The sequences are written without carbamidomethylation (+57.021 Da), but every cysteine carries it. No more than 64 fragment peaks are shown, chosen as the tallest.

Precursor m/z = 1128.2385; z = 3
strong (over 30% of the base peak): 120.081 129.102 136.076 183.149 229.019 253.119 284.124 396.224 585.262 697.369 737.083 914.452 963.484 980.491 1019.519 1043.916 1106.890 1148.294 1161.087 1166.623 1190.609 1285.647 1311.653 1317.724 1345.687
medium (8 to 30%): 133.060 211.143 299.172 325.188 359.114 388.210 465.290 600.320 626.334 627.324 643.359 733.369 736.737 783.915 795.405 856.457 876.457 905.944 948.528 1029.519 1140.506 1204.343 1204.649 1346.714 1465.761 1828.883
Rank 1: KSQGEKEMYTLGITNFPIPGEPGFPLNAIYA
Confidence: 60%
Also possible: n/a
Neutral mass: 3381.694 Da
Fragment annotation: y2 = 253.119, y13 = 1345.687, b13 = 1465.761, b13^2+ = 733.369, b16^2+ = 914.452, b18^2+ = 1019.519, b21^2+ = 1161.087, b24^2+ = 1311.653, b16-17^2+ = 905.944, int. PGE = 284.124, int. LNA = 299.172, int. PLN = 325.188, int. PLNA = 396.224, int. PGFPLN = 626.334, F immonium = 120.081, Y immonium = 136.076

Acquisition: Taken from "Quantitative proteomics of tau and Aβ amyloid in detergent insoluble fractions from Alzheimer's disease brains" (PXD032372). The specimen is from Homo sapiens. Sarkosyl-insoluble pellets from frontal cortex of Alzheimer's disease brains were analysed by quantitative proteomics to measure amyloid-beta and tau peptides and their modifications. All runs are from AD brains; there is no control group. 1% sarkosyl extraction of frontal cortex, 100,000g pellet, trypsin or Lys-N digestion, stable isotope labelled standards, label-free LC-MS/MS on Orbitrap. Sample conditions: material: frontal cortex; clinical group: Alzheimer's disease. Protease: Lys-N. The spectra come from Orbitrap Eclipse, and fragmentation was by HCD.